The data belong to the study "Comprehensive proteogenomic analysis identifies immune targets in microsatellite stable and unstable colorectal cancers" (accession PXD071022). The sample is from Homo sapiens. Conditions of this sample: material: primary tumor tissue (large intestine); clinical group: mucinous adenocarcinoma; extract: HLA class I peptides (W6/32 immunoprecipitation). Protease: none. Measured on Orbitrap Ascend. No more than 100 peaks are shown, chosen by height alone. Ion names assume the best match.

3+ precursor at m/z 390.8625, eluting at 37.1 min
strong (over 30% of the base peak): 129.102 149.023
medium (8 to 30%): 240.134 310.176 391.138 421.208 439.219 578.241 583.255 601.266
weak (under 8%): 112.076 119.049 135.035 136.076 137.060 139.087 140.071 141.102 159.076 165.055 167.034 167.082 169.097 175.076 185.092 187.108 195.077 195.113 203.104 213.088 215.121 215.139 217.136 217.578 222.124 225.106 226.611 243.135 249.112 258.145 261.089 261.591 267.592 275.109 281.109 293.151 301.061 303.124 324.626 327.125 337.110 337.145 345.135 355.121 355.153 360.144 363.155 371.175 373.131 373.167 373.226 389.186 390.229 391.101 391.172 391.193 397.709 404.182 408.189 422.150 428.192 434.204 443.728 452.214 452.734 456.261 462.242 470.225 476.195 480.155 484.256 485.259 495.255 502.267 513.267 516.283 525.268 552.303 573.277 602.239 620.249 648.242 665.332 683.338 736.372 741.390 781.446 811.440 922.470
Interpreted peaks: y2+ +KY at 310.176; y3+ +E at 439.219; y4+ +I at 552.303; y5+ +M at 683.338; y6+ +K at 811.440; b3+ +ETE at 360.144; b8++ at 495.255; y2-NH3+ at 293.151; y3-H2O+ at 421.208; y5-H2O+ at 665.332; y6-NH3++ at 397.709; y7-H2O+ at 922.470; b2-H2O+ at 213.088; b4-H2O+ at 470.225; b5-H2O+ at 601.266; a2+ at 203.104; internal-EKM-H2O at 371.175; internal-KMI at 373.226; internal-EKM at 389.186; internal-EKMI at 502.267; imm. Y at 136.076
Match: ETEKMIEKY
Estimated probability: 0.90
Chemical formula: C51H83N11O18S | Calculated monoisotopic mass: 1169.5638 Da | Intensity explained: 19% | Cleavages seen: 6 of 8